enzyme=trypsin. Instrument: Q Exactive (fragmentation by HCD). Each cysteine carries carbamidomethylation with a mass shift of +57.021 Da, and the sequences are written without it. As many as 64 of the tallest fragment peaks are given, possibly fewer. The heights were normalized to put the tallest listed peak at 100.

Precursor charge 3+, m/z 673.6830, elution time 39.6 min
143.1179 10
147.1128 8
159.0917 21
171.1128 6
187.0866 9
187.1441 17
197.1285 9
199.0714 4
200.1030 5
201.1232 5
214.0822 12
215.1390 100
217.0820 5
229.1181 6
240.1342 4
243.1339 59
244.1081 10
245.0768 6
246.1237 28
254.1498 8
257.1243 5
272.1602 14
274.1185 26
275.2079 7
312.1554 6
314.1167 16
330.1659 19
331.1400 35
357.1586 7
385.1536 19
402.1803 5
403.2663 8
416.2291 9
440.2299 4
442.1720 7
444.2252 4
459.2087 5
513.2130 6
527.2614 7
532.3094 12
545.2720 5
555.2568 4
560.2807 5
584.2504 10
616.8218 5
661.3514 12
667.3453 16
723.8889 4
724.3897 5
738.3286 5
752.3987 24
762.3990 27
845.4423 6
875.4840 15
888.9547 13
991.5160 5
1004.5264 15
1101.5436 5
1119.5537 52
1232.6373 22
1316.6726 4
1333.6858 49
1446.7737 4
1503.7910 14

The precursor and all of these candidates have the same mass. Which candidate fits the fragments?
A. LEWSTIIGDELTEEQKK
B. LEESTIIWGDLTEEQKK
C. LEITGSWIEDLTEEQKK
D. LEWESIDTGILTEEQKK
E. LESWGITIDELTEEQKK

LESWGITIDELTEEQKK, option E. Matched b and y ion counts: 14 for A, 10 for B, 13 for C, 9 for D and 22 for E.

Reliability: 0.99
Peak identities: 147.1128 [y1], 275.2079 [y2], 403.2663 [y3], 532.3094 [y4], 661.3514 [y5], 762.3990 [y6], 875.4840 [y7], 1004.5264 [y8], 1119.5537 [y9], 560.2807 [y9^2], 1232.6373 [y10], 616.8218 [y10^2], 1333.6858 [y11], 667.3453 [y11^2], 1446.7737 [y12], 723.8889 [y12^2], 1503.7910 [y13], 752.3987 [y13^2], 845.4423 [y14^2], 888.9547 [y15^2], 243.1339 [b2], 330.1659 [b3], 1101.5436 [y9-H2O], 312.1554 [b3-H2O], 555.2568 [b5-H2O], 215.1390 [a2], 143.1179 [internal GI-CO], 171.1128 [internal GI], 199.0714 [internal ES-H2O], 201.1232 [internal ID-CO], 217.0820 [internal ES], 229.1181 [internal ID], 244.1081 [internal WG], 245.0768 [internal DE], 246.1237 [internal SW-CO], 254.1498 [internal GIT-H2O], 272.1602 [internal GIT], 274.1185 [internal SW], 331.1400 [internal SWG], 444.2252 [internal SWGI], 459.2087 [internal TIDE], 159.0917 [Imm-W], 724.3897 [y12^2+i]